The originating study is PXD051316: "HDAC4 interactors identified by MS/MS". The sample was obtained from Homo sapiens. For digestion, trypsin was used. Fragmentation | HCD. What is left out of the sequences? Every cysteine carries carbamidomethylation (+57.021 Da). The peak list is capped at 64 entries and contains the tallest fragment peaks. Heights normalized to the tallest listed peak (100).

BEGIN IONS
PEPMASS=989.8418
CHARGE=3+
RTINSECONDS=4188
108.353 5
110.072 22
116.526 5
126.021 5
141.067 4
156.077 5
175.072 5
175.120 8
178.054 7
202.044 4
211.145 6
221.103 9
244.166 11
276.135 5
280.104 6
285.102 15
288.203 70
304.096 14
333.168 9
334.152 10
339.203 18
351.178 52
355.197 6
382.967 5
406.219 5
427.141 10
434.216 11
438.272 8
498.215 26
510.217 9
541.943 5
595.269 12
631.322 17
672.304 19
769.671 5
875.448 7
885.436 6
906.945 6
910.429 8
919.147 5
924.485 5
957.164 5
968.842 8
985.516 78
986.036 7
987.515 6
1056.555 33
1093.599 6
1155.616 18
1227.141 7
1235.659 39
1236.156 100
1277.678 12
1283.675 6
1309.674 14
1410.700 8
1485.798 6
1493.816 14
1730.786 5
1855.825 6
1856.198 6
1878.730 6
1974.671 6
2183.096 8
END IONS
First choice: VNHM(ox)PSTVDVATALPLQVAPSAVPMDLR plus a sodium ion in place of a proton (+21.982 Da), site not determined
Confidence: low
Precursor neutral mass: 2966.504 Da
Labelled peaks: Imm-H (110.07), y1 (175.12), internal-LP (211.15), internal-HM(ox) (285.10), y2 (288.20), b3-H2O (333.17), b3-NH3 (334.15), internal-PLQ (339.20), b3 (351.18), internal-VAPS (355.20), b4-CH4SO (434.22), internal-PLQV (438.27), b4 (498.22), b9 2+ (510.22), b5 (595.27), y5 (631.32), b13-H2O 2+ (672.30), b17 2+ (906.95), y9 (985.52), y10 (1056.56), y11 (1155.62), y24-NH3 2+ (1227.14), y24 2+ (1235.66), y24 2+ isotope (1236.16), y12 (1283.68), b14-CH4SO (1410.70), y14 (1493.82)